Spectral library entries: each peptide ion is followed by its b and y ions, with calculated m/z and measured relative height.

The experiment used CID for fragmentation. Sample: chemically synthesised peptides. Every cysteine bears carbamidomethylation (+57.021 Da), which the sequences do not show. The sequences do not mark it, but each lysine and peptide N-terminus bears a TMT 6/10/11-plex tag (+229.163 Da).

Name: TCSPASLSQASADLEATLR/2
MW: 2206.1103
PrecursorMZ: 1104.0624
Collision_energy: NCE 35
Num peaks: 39
331.22 9 b1
389.25 2 y3
460.29 23 y4
488.26 2 y9++
491.25 19 b2
578.28 40 b3
587.81 7 y11++
589.33 9 y5
631.32 5 y12++
675.33 7 b4
687.86 5 y13++
702.41 100 y6
731.38 12 y14++
746.37 28 b5
815.43 12 y16++
817.44 19 y7
833.40 32 b6
858.94 12 y17++
888.48 12 y8
946.49 46 b7
975.51 30 y9
1033.52 30 b8
1046.55 33 y10
1161.58 11 b9
1174.61 14 y11
1232.61 19 b10
1261.64 46 y12
1319.65 12 b11
1374.72 21 y13
1390.68 16 b12
1461.75 28 y14
1505.71 98 b13
1532.79 18 y15
1618.79 5 b14
1629.84 46 y16
1716.88 18 y17
1747.84 21 b15
1818.87 7 b16
1876.91 18 y18

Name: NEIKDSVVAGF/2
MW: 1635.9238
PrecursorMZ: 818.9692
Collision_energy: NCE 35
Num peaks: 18
344.21 3 b1
473.26 9 b2
529.82 80 b5++
573.33 25 b6++
586.34 4 b3
622.87 64 b7++
672.40 100 b8++
694.34 4 y7
707.92 91 b9++
736.43 47 b10++
943.60 2 b4
1051.60 5 y8
1058.62 7 b5
1145.66 1 b6
1164.68 6 y9
1244.73 4 b7
1293.73 2 y10
1343.79 2 b8

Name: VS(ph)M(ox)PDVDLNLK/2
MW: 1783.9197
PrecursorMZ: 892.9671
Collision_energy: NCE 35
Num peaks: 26
329.24 14 b1
376.28 45 y1
416.26 3 y5++
465.79 1 y6++
489.36 17 y2
496.24 12 b2
523.31 6 y7++
571.83 5 y8++
603.40 18 y3
643.27 14 b3
645.35 3 y9++
716.49 100 y4
728.85 9 y10++
740.33 3 b4
831.51 28 y5
855.35 46 b5
930.58 57 y6
954.42 12 b6
1045.61 5 y7
1069.45 34 b7
1142.66 87 y8
1182.53 6 b8
1289.70 26 y9
1296.57 7 b9
1409.66 12 b10
1456.70 6 y10

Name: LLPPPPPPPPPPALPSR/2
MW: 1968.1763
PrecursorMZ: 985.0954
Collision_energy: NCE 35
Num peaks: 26
343.25 10 b1
359.20 2 y3
417.75 7 y8++
456.34 37 b2
466.27 20 y9++
514.80 15 y10++
553.39 6 b3
563.32 49 y11++
611.85 23 y12++
640.38 2 y6
650.44 2 b4
660.38 100 y13++
708.90 19 y14++
737.43 3 y7
757.43 91 y15++
813.97 6 y16++
834.48 4 y8
931.54 7 y9
941.60 2 b7
1028.59 6 y10
1125.64 7 y11
1222.69 6 y12
1319.75 11 y13
1416.80 17 y14
1513.85 68 y15
1626.94 5 y16

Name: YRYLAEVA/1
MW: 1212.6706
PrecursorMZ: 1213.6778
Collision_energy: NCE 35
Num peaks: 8
393.23 3 b1
549.33 9 b2
712.40 4 b3
821.45 4 y7
825.48 6 b4
896.52 15 b5
1025.56 100 b6
1124.63 26 b7

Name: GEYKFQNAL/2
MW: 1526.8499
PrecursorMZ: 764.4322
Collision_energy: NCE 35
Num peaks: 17
287.19 2 b1
416.23 11 b2
445.24 2 y4
468.78 2 b4++
542.32 14 b5++
579.30 5 b3
592.31 17 y5
606.34 20 b6++
621.34 1 y8++
663.37 100 b7++
698.88 85 b8++
936.56 6 b4
949.57 4 y6
1083.62 4 b5
1112.63 9 y7
1211.68 4 b6
1241.67 7 y8

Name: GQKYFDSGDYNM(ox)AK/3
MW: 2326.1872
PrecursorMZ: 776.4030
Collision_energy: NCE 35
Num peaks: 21
376.28 8 y1
447.31 7 y2
541.82 1 b5++
594.35 5 y3
599.34 7 b6++
623.28 1 y9++
642.85 76 b7++
671.36 6 b8++
696.82 2 y10++
708.39 5 y4
728.88 100 b9++
810.41 6 b10++
867.43 15 b11++
871.45 14 y5
940.95 3 b12++
976.47 4 b13++
986.48 2 y6
1043.50 21 y7
1130.53 3 y8
1284.70 2 b7
1456.75 2 b9